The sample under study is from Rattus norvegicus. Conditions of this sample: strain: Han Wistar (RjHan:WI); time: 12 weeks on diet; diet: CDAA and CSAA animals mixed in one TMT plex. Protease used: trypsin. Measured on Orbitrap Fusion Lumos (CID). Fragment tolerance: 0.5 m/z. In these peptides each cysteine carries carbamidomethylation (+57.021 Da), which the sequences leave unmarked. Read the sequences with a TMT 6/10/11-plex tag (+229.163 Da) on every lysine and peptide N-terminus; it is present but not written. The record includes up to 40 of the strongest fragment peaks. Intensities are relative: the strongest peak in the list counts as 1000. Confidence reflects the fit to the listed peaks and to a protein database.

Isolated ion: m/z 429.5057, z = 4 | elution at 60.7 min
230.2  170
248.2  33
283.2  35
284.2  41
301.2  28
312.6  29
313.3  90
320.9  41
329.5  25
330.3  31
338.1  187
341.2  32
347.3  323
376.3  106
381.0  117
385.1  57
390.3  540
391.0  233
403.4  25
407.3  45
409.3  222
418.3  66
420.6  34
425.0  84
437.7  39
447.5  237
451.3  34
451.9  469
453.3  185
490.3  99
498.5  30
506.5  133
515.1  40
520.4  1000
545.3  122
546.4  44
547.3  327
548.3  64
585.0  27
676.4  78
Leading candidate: VSEKHEGNK (prob. 99%)
PTMs: only the fixed ones | Chemical formula: C66[13C]12H130N17[15N]3O22 | Calculated monoisotopic mass: 1713.9982 Da | Mass error: -2.6 ppm | Explained intensity: 73% | Peptide ends: one end was not made by the enzyme
Marked peaks:
y1: 376.3
y2: 490.3
y3: 547.3
y4: 676.4
y5++: 407.3
y6+++: 391.0
b3: 545.3
b4++: 451.9
b5++: 520.4
b5+++: 347.3
b6++: 585.0
b6+++: 390.3
b7+++: 409.3
b8+++: 447.5
a1: 301.2
precursor-H2O++++: 425.0
b3 iso1: 546.4
y3 iso1: 548.3